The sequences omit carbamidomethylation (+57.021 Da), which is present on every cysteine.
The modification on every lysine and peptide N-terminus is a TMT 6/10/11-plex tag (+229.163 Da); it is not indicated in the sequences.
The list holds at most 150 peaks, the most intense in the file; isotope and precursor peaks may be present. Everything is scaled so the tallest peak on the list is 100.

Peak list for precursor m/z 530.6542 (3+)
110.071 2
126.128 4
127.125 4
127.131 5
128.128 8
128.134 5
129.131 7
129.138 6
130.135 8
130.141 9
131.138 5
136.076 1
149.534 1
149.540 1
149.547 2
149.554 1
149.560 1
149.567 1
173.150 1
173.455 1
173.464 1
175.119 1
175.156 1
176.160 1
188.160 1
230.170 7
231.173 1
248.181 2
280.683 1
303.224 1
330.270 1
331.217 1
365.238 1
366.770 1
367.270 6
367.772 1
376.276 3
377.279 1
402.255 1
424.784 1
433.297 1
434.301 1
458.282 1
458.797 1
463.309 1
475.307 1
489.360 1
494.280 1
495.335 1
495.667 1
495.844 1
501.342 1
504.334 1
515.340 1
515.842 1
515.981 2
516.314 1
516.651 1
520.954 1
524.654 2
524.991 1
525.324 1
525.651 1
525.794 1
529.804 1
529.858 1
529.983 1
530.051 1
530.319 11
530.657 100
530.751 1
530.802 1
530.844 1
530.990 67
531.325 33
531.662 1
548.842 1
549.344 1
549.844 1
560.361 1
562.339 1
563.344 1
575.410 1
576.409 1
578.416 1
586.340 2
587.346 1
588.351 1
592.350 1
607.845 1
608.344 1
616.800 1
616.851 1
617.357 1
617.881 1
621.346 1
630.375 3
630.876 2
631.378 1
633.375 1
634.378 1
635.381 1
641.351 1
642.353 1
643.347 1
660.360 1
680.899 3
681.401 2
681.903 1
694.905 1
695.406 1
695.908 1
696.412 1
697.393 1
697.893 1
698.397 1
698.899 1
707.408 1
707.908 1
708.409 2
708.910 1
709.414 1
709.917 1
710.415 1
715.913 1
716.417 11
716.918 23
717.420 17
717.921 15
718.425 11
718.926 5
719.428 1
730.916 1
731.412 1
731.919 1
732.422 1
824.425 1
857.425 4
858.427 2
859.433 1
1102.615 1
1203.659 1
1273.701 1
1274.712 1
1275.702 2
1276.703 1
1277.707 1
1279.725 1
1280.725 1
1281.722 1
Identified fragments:
376.276,y1 +K
367.270,y2++ +K
424.784,y3++ +D
475.307,y4++ +T
548.842,y5++ +F
630.375,y6++ +Y
331.217,b1 +T
494.280,b2 +Y
641.351,b3 +F
857.425,b5 +TD
607.845,b6++ +K
303.224,a1
524.654,precursor-H2O+++
530.657,precursor+++
136.076,imm. Y
230.170,intact tag
126.128,tag reporter
127.125,tag reporter
127.131,tag reporter
128.128,tag reporter
128.134,tag reporter
129.131,tag reporter
129.138,tag reporter
130.135,tag reporter
130.141,tag reporter
131.138,tag reporter
231.173,intact tag M+1
367.772,y2++ M+1
377.279,y1 M+1
524.991,precursor-H2O+++ M+1
525.324,precursor-H2O+++ M+2
549.344,y5++ M+1
549.844,y5++ M+2
608.344,b6++ M+1
630.876,y6++ M+1
631.378,y6++ M+2
642.353,b3 M+1
858.427,b5 M+1
859.433,b5 M+2
Proposed peptides:
1. TYFTDKK: 99%
Mods: only the fixed ones
Theoretical neutral mass: 1588.9433 Da
Mass error: -1.6 ppm
Intensity explained: 43%
From protein: Calnexin (CANX, P27824)
Location: 228-234
Order not shown by the fragments: none

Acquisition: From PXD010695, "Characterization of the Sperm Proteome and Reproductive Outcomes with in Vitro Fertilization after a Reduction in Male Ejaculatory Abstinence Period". Biological source: Homo sapiens. Recorded for this sample: material: sperm from semen; clinical group: normal. For digestion, trypsin was used. Spectra were acquired by HCD fragmentation; the instrument was Orbitrap Fusion.